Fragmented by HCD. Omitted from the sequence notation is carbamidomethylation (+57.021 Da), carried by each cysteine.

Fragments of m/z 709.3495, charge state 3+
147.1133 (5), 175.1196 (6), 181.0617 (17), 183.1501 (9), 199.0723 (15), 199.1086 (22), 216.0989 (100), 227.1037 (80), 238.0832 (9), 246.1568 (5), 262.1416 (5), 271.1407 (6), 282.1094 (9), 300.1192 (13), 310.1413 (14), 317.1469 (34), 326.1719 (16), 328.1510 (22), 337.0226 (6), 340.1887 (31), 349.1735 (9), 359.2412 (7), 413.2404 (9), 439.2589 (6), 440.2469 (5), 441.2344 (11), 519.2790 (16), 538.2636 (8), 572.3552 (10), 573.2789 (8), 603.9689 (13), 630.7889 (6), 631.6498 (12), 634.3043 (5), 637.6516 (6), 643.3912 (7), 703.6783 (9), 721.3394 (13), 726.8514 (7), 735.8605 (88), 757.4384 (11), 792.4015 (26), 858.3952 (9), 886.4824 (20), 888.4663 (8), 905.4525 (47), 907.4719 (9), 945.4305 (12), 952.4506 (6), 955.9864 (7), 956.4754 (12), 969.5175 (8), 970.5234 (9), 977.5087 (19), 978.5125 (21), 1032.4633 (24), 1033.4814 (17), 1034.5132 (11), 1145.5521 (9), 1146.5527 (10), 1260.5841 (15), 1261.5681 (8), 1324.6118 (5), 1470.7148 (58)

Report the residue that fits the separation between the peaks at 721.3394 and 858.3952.
That is a gap of 137.0558, so it matches histidine (H) (residue mass 137.0589).

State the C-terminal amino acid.
K = lysine.

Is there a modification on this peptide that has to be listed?
Nope.

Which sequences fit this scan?
SQTPEIPIDISSHSDGLSDK (firm)

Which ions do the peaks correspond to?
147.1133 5 y1
175.1196 6 ?
181.0617 17 ?
183.1501 9 ?
199.0723 15 b2-NH3
199.1086 22 int TP
216.0989 100 b2
227.1037 80 int PE
238.0832 9 ?
246.1568 5 ?
262.1416 5 y2
271.1407 6 ?
282.1094 9 ?
300.1192 13 b3-NH3
310.1413 14 int TPE-H2O
317.1469 34 b3
326.1719 16 int PID
328.1510 22 int TPE
337.0226 6 ?
340.1887 31 int PEI
349.1735 9 y3
359.2412 7 ?
413.2404 9 ?
439.2589 6 int IPID
440.2469 5 ?
441.2344 11 int TPEI
519.2790 16 y5
538.2636 8 ?
572.3552 10 ?
573.2789 8 y11(2+)
603.9689 13 y17(3+)
630.7889 6 y12(2+)
631.6498 12 ?
634.3043 5 y6
637.6516 6 y18(3+)
643.3912 7 ?
703.6783 9 precursor-NH3(3+)
721.3394 13 y7
726.8514 7 y14-H2O(2+)
735.8605 88 y14(2+)
757.4384 11 ?
792.4015 26 y15(2+)
858.3952 9 y8
886.4824 20 ?
888.4663 8 ?
905.4525 47 y17(2+)
907.4719 9 ?
945.4305 12 y9
952.4506 6 ?
955.9864 7 ?
956.4754 12 ?
969.5175 8 ?
970.5234 9 ?
977.5087 19 ?
978.5125 21 ?
1032.4633 24 y10
1033.4814 17 ?
1034.5132 11 ?
1145.5521 9 y11
1146.5527 10 y11 iso1
1260.5841 15 y12
1261.5681 8 ?
1324.6118 5 ?
1470.7148 58 y14